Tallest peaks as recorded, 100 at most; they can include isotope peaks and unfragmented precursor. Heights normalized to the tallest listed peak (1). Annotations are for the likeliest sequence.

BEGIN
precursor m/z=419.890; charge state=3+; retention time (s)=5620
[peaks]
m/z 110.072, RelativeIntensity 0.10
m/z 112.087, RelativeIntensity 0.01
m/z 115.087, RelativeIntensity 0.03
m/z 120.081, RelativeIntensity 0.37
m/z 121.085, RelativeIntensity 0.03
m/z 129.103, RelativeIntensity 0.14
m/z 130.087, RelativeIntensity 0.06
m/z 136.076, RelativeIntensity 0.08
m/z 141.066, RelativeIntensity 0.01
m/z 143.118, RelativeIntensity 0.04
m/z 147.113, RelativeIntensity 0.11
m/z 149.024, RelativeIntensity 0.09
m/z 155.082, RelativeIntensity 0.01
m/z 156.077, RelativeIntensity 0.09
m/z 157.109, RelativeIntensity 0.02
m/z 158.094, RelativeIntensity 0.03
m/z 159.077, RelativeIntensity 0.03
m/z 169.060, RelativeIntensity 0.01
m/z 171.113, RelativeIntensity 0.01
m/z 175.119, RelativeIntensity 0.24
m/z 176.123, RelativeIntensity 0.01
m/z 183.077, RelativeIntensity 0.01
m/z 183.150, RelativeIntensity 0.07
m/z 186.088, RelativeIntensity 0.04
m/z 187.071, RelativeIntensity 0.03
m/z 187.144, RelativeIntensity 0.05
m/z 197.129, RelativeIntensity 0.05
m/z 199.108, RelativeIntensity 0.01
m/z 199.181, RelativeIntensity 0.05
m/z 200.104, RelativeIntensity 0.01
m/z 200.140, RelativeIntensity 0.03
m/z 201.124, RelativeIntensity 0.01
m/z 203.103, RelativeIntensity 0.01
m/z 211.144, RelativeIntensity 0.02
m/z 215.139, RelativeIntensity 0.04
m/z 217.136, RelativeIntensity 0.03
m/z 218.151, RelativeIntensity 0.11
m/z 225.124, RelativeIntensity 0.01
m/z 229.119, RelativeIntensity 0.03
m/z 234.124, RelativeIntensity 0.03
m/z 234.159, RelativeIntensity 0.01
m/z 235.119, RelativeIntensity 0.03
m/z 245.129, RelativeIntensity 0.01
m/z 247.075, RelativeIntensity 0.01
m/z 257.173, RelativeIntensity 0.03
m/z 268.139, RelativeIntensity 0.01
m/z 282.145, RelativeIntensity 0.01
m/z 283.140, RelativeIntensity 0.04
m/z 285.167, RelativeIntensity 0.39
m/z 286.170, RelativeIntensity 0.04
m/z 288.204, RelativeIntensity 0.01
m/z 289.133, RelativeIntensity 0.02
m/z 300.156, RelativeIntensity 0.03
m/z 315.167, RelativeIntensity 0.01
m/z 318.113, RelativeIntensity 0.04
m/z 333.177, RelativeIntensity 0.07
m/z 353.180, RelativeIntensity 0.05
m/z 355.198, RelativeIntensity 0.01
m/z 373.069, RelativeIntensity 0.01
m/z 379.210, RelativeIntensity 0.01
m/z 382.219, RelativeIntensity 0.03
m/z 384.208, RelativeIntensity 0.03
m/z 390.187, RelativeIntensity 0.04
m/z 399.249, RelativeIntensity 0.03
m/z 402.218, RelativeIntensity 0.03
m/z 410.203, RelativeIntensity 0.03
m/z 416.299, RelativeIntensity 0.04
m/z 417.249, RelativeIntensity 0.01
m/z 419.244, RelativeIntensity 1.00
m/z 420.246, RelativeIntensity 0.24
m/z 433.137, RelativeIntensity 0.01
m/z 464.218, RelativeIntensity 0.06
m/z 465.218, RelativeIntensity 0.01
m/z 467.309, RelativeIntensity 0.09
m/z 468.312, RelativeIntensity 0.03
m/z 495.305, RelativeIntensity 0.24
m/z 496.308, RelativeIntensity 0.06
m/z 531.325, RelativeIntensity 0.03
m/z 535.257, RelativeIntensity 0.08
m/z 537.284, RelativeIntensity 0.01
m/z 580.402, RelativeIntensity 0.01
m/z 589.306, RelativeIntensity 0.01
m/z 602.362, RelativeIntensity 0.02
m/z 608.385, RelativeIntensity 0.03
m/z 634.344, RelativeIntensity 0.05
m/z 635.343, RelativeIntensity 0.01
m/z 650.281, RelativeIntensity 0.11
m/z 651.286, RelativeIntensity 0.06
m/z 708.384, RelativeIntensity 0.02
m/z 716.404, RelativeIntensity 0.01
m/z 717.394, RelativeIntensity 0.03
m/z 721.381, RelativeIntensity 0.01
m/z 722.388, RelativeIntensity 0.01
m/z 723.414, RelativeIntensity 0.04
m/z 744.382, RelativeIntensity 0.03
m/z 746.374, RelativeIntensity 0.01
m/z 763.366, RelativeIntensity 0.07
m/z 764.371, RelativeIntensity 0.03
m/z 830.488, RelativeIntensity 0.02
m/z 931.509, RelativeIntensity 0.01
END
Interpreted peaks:
147.113,y1 +K
218.151,y2 +A
333.177,y3 +D
464.218,y4 +M
535.257,y5 +A
650.281,y6 +D
763.366,y7 +L
285.167,b2 +RQ
382.219,b3 +P
495.305,b4 +I
608.385,b5 +L
723.414,b6 +D
129.103,y1-18
130.087,y1-17
200.140,y2-18
201.124,y2-17
315.167,y3-18
268.139,b2-17
257.173,a2
467.309,a4
300.156,int(LDA)
318.113,int(DAM)
433.137,int(DAMD)
112.087,R-17 immonium
286.170,b2 isotope
465.218,y4 isotope
468.312,a4 isotope
496.308,b4 isotope
651.286,y6 isotope
764.371,y7 isotope
Likeliest peptide: RQPILDAMDAK
Estimated probability: 90%
Modifications: none | Chemical formula: C53H92N16O17S | Calculated mass: 1256.6547 Da | Bonds covered: 9 of 10 | Protein match: Serine/threonine-protein kinase 3 (STK3, Q13188) | Protein's organism: Homo sapiens | Precursor neutral mass: 1256.648 Da

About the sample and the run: The sample material stems from Homo sapiens. Experimental condition: strain: HEK293T; material: cells; method: Q Exactive, data-dependent MS/MS. The digesting enzyme was trypsin. Dissociation method: HCD.